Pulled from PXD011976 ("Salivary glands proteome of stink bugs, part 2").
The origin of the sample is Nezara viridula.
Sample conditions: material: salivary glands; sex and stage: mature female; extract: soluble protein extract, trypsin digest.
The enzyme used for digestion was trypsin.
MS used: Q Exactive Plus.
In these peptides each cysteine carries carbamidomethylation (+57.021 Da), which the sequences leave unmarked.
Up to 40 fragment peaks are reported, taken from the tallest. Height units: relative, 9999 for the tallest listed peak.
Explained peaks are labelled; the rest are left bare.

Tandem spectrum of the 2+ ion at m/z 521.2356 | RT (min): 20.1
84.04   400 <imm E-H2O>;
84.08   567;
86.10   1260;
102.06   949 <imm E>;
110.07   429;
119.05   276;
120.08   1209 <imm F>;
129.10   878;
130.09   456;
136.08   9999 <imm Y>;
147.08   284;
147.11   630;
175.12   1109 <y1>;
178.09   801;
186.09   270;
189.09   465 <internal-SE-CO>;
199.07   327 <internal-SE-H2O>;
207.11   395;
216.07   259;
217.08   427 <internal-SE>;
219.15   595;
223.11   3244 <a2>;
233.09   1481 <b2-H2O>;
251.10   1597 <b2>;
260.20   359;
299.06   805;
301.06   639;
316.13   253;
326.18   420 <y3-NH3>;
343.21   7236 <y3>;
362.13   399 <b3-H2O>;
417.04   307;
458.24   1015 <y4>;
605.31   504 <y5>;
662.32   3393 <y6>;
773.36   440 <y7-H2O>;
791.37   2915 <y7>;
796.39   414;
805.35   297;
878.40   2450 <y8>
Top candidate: YSEGFDPAR
How sure: very high, 99%
Other possibilities: -
Mods: none | Calculated monoisotopic mass: 1040.4563 Da | Precursor error: +0.3 ppm | Matched intensity: 80% | Bond coverage: 7 of 8 | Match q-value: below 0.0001 | Source protein: NADH dehydrogenase [ubiquinone] 1 alpha subcomplex subunit 10, mitochondrial (NEZAVI_LOCUS2606, A0A9P0E4N9) | Organism: Nezara viridula | Neutral mass: 1040.457 Da